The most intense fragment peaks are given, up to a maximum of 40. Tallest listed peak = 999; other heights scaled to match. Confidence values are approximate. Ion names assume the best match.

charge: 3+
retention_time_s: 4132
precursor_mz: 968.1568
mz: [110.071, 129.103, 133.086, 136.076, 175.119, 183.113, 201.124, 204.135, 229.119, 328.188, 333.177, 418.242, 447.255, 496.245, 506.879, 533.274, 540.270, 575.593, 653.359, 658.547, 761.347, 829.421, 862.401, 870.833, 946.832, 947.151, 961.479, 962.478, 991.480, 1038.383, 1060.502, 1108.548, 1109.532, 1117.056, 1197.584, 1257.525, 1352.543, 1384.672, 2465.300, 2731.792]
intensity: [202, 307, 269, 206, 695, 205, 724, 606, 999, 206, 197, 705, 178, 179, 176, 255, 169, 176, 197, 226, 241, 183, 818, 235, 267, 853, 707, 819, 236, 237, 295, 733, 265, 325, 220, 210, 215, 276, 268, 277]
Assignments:
imm(H): 110.071
imm(Y): 136.076
y1: 175.119
a2: 201.124
b2: 229.119
b3: 328.188
y3: 418.242
y4: 533.274
b5-H2O: 540.270
b6-H2O: 653.359
y6: 761.347
y7: 862.401
y8: 961.479
precursor-NH3+++: 962.478
y16++: 991.480
y9: 1108.548
b10: 1197.584
y11: 1384.672
Sequence: DLVETLLHEM(+15.99)IHAYLFVTNNDKDR
P(correct): 0.99
Other contenders: none
Molecular formula: C128H200N34O41S
Calculated mass: 2901.4331 Da
Error: +5.3 ppm
Explained intensity: 58%
Measured neutral mass: 2901.449 Da

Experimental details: Taxon: Homo sapiens. Protein digestion was performed with trypsin. Tandem mass spectra were obtained by HCD.